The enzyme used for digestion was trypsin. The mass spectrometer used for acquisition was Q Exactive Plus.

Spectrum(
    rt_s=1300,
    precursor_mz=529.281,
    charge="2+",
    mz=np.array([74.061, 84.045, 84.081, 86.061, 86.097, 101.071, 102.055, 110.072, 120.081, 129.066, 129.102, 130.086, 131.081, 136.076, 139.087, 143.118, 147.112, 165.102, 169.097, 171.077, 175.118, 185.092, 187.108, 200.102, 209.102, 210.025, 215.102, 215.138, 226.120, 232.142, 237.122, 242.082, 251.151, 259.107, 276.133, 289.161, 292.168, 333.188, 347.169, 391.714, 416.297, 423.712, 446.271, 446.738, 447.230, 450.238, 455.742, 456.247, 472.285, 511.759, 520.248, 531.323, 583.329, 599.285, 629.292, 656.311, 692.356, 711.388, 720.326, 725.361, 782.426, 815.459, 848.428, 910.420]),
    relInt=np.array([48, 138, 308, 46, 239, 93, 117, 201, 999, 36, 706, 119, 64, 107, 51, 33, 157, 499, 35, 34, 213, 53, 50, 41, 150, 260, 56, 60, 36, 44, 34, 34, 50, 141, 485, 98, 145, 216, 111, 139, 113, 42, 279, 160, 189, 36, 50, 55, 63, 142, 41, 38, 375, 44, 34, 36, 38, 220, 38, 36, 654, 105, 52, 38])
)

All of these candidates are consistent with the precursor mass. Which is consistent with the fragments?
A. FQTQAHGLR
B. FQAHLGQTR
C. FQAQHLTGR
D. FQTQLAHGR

Answer C: FQAQHLTGR. Ion matches (b and y): 5 for A, 7 for B, 13 for C and 6 for D.

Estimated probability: 0.99
Assigned peaks:
175.12  y1
232.14  y2
333.19  y3
446.27  y4
583.33  y5
292.17  y5++
711.39  y6
782.43  y7
391.71  y7++
455.74  y8++
276.13  b2
347.17  b3
725.36  b6
446.74  y8-H2O++
447.23  y8-NH3++
259.11  b2-NH3
200.10  int QA
215.14  int LT
251.15  int HL
74.06  Imm-T
84.05  Imm-Q-NH3
86.10  Imm-L/I
101.07  Imm-Q
110.07  Imm-H
120.08  Imm-F
456.25  y8++ M+1